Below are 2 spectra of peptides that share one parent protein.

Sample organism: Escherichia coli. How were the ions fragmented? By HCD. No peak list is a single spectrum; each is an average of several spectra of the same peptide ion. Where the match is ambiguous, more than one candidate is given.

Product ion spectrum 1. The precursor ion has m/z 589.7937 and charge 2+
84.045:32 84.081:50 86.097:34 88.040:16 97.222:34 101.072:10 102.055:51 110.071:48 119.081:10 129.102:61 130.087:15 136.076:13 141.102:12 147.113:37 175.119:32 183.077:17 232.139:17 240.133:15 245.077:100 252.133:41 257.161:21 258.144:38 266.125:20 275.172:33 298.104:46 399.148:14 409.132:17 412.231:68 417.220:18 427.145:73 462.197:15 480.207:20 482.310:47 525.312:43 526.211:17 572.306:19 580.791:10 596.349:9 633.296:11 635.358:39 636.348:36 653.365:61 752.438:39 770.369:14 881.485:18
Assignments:
mz,ion
147.113,y1
275.172,y2
412.231,y3
525.312,y4
653.365,y5
752.438,y6
881.485,y7
183.077,b2
298.104,b3
427.145,b4
526.211,b5
129.102,y1-H2O
130.087,y1-NH3
257.161,y2-H2O
258.144,y2-NH3
636.348,y5-NH3
409.132,b4-H2O
84.045,a1
399.148,a4
580.791,precursor-H2O^2
245.077,DE internal
266.125,HQ internal
84.081,imm K-NH3
86.097,imm L/I
88.040,imm D
101.072,imm Q
102.055,imm E
110.071,imm H
Assignment: Q[Gln->pyro-Glu]ADEVQLHQK
Estimated probability: 99%

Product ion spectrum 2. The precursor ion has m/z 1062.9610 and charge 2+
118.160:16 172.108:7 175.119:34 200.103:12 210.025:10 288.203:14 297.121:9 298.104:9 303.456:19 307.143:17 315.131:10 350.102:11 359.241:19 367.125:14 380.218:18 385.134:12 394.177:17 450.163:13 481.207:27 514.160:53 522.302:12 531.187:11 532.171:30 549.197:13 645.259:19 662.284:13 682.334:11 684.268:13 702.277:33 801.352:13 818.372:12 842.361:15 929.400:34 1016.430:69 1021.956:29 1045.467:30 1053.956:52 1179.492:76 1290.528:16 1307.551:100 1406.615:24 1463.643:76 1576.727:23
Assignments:
mz,ion
175.119,y1
288.203,y2
359.241,y3
522.302,y4
682.334,y5
842.361,y6
929.400,y7
1016.430,y8
1179.492,y9
1307.551,y10
1406.615,y11
1463.643,y12
1576.727,y13
200.103,b2
315.131,b3
549.197,b5
662.284,b6
818.372,b8
1290.528,y10-NH3
297.121,b3-H2O
298.104,b3-NH3
385.134,b4-NH3
531.187,b5-H2O
532.171,b5-NH3
645.259,b6-NH3
702.277,b7-NH3
801.352,b8-NH3
172.108,a2
1053.956,precursor-H2O^2
350.102,DSM[Oxidation] internal
Assignment: QADSM[Oxidation]LGVQYSSC[Carbamidomethyl]C[Carbamidomethyl]YAIR
Estimated probability: 99%

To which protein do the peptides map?
LPS-assembly protein LptD (lptD, P31554).

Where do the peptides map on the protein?
QADEVQLHQK (83-92), QADSMLGVQYSSCCYAIR (712-729).

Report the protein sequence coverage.
Covered residues: 28/784 (4%).